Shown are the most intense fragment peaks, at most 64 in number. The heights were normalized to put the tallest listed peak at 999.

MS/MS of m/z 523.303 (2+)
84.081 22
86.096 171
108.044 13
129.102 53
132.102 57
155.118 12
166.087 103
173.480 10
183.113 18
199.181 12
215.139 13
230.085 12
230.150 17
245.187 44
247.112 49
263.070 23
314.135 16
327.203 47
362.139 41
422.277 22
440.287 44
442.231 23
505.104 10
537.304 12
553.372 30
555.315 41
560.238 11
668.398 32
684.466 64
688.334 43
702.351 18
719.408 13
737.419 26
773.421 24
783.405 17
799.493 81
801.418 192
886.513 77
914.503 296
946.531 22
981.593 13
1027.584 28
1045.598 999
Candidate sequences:
- VM[+15.9949]DPTKILI, probability 99%
Chemical formula: C47H84N10O14S; Monoisotopic mass: 1044.5889 Da; Intensity explained: 84%; Cleavages seen: 7 of 8; Protein match: PAN2-PAN3 deadenylation complex subunit PAN3 (PAN3, Q58A45); Protein's organism: Homo sapiens; Stretches of unproven order: P4-T5
Matched peaks: 84.081 = imm K-NH3 | 86.096 = imm L/I | 132.102 = y1 | 183.113 = b2-CH4SO | 245.187 = y2 | 247.112 = b2 | 314.135 = int(DPT) | 327.203 = int(PTK) | 362.139 = b3 | 440.287 = int(PTKI) | 442.231 = int(DPTK) | 553.372 = int(PTKIL) | 560.238 = b5 | 684.466 = y6 | 688.334 = b6 | 737.419 = b7-CH4SO | 773.421 = a7 | 783.405 = b7-H2O | 799.493 = y7 | 801.418 = b7 | 886.513 = a8 | 914.503 = b8 | 946.531 = y8 | 1045.598 = prec

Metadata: The sample under study is from Homo sapiens. Protease: none. These spectra were measured on Orbitrap Fusion.